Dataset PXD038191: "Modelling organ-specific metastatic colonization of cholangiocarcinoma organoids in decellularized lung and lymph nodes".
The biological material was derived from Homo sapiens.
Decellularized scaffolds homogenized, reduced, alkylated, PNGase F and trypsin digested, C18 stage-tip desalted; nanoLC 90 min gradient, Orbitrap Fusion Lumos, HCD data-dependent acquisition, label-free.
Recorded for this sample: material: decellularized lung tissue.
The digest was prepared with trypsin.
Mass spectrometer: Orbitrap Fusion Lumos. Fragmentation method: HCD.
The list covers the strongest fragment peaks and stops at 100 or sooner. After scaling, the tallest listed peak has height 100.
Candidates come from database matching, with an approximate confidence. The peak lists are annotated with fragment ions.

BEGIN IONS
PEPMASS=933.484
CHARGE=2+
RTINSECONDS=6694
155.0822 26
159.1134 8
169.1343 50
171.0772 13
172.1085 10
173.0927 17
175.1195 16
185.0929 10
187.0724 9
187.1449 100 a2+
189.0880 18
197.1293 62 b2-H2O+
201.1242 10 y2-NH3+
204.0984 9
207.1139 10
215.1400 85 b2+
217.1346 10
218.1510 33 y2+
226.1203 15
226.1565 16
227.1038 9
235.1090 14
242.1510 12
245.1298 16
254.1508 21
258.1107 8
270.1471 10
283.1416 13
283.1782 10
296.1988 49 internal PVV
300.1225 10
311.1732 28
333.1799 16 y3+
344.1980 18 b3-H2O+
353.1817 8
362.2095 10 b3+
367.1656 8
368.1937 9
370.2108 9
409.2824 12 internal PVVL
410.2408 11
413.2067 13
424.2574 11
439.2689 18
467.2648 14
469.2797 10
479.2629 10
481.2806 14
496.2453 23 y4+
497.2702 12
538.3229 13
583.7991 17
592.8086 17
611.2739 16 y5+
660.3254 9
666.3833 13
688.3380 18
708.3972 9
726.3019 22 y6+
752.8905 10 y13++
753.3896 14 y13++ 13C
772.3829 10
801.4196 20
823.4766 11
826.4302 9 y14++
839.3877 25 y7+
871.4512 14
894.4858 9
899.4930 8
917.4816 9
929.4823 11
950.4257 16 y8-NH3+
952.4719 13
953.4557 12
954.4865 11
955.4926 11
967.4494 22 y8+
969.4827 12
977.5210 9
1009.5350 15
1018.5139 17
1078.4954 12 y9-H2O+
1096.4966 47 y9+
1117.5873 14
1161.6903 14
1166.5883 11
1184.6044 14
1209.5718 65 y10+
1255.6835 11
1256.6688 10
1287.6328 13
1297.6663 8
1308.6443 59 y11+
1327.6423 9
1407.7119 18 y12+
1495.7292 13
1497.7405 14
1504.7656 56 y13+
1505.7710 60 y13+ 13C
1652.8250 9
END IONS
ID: TLFPVVLEQLDDYN[+0.9840]AK
Certainty: near certain
PTMs: deamidation on N14
Elemental formula: C86H132N18O28
Protein match: Laminin subunit alpha-4 (LAMA4, Q16363)
Protein positions: 469-484
Order not shown by the fragments: T1-L2, A15-K16